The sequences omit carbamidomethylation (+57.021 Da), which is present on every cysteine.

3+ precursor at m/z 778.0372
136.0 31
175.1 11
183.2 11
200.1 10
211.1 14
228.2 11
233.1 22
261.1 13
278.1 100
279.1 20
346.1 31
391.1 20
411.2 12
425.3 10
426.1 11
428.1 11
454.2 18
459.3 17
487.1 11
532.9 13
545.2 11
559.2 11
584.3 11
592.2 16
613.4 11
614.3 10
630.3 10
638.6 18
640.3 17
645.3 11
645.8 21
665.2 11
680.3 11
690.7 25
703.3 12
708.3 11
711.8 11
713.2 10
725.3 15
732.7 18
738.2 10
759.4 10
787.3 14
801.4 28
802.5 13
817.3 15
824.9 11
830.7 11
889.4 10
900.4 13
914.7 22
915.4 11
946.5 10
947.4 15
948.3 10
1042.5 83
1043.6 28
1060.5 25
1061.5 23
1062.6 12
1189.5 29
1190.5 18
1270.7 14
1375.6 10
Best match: YNLLGN(+0.98)GSHWFPGANAEQVEK (prob. 0.60); alternatively YNLLGNGSHWFPGAN(+0.98)AEQVEK (prob. 0.10)
The fragments leave the site open.
Measured neutral mass: 2331.090 Da
Fragment ions for the leading candidate: y6 703.3, y7 817.3, y10 1042.5, y11 1189.5, y12 1375.6, b2 278.1, b3 391.1, b11 2+ 645.8, imm. Y 136.0, y10 isotope 1043.6, y11 isotope 1190.5

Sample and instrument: The sample analysed here came from Trichodesmium erythraeum IMS101. The sample: strain: IMS101. The protease used was trypsin. Mass spectrometer used: Orbitrap Fusion. Fragment tolerance: 0.5 m/z.